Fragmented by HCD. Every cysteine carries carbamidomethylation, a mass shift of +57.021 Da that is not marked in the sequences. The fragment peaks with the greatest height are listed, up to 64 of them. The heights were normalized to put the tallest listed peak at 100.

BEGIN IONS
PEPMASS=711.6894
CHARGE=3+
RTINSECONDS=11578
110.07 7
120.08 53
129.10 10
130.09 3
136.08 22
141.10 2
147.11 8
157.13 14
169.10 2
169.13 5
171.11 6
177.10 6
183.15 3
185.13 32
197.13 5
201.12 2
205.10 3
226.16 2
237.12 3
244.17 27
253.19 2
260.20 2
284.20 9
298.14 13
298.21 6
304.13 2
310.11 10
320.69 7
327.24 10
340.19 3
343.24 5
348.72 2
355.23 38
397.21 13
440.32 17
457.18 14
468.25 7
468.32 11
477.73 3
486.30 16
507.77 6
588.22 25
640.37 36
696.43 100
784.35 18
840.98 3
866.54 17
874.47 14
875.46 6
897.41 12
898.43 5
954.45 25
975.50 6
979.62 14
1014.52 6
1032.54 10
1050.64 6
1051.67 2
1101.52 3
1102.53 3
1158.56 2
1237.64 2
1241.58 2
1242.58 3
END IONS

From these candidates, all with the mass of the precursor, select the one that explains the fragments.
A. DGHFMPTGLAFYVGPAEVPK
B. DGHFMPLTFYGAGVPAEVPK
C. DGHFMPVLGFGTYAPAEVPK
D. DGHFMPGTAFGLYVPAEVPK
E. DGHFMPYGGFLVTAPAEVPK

C, i.e. DGHFMPVLGFGTYAPAEVPK.

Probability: 0.99
Identified fragments:
imm. H 110.07
imm. F 120.08
y1-H2O 129.10
y1-NH3 130.09
imm. Y 136.08
int. AP-CO 141.10
y1 147.11
int. AP 169.10
int. PV-CO 169.13
int. LG 171.11
int. GF-CO 177.10
int. PV 197.13
int. GF 205.10
y2-H2O 226.16
y2 244.17
int. PAE 298.14
b3 310.11
y6++ 320.69
y3 343.24
int. PAEV 397.21
b4 457.18
b9++ 477.73
y10-H2O++ 507.77
b5 588.22
y6 640.37
b7 784.35
y8 874.47
b8 897.41
b9 954.45
y9 975.50
y10-H2O 1014.52
y10 1032.54
b10 1101.52
b10 isotope 1102.53
b11 1158.56
b12-H2O 1241.58
b12-H2O isotope 1242.58